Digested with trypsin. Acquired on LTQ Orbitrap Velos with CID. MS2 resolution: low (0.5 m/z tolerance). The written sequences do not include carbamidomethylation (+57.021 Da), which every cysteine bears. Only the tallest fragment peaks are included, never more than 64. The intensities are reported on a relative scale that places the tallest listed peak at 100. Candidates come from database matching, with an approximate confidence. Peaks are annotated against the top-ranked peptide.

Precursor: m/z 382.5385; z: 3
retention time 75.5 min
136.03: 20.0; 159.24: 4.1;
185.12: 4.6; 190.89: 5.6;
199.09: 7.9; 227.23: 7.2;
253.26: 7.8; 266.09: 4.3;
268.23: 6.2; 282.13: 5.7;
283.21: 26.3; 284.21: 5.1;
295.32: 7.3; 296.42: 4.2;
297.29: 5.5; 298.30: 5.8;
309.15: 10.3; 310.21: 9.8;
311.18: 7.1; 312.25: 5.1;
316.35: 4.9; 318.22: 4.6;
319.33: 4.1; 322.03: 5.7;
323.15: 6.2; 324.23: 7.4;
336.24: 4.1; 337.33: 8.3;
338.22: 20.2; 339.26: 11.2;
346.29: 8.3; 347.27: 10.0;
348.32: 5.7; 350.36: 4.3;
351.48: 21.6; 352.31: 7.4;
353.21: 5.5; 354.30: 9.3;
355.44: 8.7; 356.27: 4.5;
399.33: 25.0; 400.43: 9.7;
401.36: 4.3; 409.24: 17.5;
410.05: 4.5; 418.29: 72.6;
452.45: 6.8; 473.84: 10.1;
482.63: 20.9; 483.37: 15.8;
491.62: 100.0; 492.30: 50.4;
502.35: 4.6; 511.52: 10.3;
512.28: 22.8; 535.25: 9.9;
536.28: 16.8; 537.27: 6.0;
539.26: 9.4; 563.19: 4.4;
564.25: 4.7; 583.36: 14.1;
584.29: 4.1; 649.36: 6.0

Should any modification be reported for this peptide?
Yes. Modification entry: a heavy SILAC label on R9.

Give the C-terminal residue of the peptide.
R, arginine.

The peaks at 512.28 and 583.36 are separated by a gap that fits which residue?
Taking the difference yields 71.08, in agreement with alanine (A), residue mass 71.04.

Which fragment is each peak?
immonium Y at 136.03 | y_1 at 185.12 | a_2 or y_5-H2O++ at 283.21 | y_2 at 298.30 | y_3 at 399.33 | y_7++ at 418.29 | y_8++ at 491.62 | y_4 at 512.28 | b_4 at 563.19 | y_5 at 583.36 | y_5 isotope at 584.29

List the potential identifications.
YFDHALTLR(+10), 0.99

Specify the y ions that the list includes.
y1, y2, y3, y4, y5, y7 and y8.